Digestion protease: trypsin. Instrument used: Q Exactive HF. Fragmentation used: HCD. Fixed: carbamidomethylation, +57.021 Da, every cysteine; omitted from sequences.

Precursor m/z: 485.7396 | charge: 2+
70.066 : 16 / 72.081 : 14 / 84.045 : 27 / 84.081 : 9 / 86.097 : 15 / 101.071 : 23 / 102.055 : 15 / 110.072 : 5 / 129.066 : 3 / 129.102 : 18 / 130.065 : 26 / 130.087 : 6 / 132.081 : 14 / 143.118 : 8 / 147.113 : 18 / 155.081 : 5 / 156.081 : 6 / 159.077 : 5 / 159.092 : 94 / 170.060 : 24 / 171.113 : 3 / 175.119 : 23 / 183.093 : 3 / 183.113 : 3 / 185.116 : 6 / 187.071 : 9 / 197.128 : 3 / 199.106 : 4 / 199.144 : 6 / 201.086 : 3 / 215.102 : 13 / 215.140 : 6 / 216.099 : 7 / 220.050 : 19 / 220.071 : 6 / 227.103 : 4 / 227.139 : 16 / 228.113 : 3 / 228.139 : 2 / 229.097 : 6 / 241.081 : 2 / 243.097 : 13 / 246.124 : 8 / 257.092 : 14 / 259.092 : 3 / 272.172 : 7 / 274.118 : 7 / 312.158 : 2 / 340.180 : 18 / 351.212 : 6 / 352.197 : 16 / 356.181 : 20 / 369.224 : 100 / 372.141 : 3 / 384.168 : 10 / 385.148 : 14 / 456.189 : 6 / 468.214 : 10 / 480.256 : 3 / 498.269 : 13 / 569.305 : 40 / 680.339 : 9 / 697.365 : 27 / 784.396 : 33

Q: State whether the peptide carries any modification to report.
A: No.

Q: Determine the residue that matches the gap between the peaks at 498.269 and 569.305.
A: They sit 71.036 apart, and that matches alanine (A) (residue mass 71.037).

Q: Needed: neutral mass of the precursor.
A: Neutral mass = 2 × (m/z − 1.00728) = 969.465 Da.

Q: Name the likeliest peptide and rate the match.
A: WSQAEPPR, probability 99%

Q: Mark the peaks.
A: P immonium (70.066), E-H2O immonium (84.045), Q immonium (101.071), E immonium (102.055), W immonium (159.092), y1 (175.119), int. EP-CO (199.106), int. AE (201.086), int. SQ (216.099), int. EP (227.103), a2 (246.124), y2 (272.172), b2 (274.118), y6-H2O^2+ (340.180), y3-H2O (351.212), y3-NH3 (352.197), y3 (369.224), b3-H2O (384.168), b3-NH3 (385.148), b4-NH3 (456.189), y4-H2O (480.256), y4 (498.269), y5 (569.305), y6-NH3 (680.339), y6 (697.365), y7 (784.396)

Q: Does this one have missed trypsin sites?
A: No missed sites.

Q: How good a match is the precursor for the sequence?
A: The error is -2.2 ppm, given a calculated m/z of 485.7407.